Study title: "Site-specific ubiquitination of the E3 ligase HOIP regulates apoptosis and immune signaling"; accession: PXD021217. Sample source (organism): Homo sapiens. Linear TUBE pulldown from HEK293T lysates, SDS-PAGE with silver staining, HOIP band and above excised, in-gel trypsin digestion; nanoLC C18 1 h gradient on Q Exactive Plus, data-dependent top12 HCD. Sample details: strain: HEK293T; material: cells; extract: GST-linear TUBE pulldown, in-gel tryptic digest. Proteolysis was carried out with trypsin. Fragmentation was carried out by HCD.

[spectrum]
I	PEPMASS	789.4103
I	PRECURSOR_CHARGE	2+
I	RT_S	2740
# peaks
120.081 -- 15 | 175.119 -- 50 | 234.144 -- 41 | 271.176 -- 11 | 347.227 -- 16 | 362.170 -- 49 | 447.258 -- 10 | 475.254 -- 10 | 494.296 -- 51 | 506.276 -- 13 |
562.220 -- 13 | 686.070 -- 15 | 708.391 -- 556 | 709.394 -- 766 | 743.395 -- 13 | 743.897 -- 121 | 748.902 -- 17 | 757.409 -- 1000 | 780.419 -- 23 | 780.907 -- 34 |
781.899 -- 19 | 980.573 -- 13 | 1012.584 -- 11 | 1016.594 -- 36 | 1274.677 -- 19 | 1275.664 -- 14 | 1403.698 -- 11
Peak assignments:
parent-CH4SO(2+) 757.409
y1 175.119
y9 1016.594
y11 1274.677
y4 506.276
b12 1403.698
y2-NH3 271.176
Interpretation: M(+15.99)REEGLQLVSMIR (highly likely)
Mass error: -0.3 ppm | Share of listed intensity explained: 39% | Backbone bonds with an ion: 4 of 12 | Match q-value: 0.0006 | Species: Homo sapiens | Observed mass: 1576.806 Da | Order taken from the database: M1-R2, G5-V9, S10-I12